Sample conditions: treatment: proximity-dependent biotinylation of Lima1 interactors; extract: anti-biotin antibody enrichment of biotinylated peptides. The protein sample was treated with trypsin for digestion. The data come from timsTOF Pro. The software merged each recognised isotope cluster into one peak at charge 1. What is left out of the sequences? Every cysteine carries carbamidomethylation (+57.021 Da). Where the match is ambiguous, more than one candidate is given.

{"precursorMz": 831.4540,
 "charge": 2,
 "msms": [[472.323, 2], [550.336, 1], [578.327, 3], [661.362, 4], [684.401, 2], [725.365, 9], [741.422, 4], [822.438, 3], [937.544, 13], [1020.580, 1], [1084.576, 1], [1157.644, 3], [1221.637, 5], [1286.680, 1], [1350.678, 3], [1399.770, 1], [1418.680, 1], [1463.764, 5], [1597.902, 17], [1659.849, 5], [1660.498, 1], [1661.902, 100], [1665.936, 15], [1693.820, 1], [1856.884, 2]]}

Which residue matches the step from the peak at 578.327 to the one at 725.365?
The gap comes to 147.038. The residue that fits is methionine (M) with oxidation, residue mass 147.035.

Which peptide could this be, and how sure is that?
VVLEHM[+15.9949]PVGPDAILR
Match probability: 99%
Not ruled out: none

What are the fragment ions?
y4 = 472.323; a5 = 550.336; b5 = 578.327; b6-CH4SO = 661.362; y6 = 684.401; b6 = 725.365; y7 = 741.422; y9 = 937.544; y10-CH4SO = 1020.580; y10 = 1084.576; y11-CH4SO = 1157.644; y11 = 1221.637; y12-CH4SO = 1286.680; y12 = 1350.678; y13-CH4SO = 1399.770; y13 = 1463.764; parent = 1661.902

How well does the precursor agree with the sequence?
The error is -2.2 ppm, given a calculated m/z of 831.4558.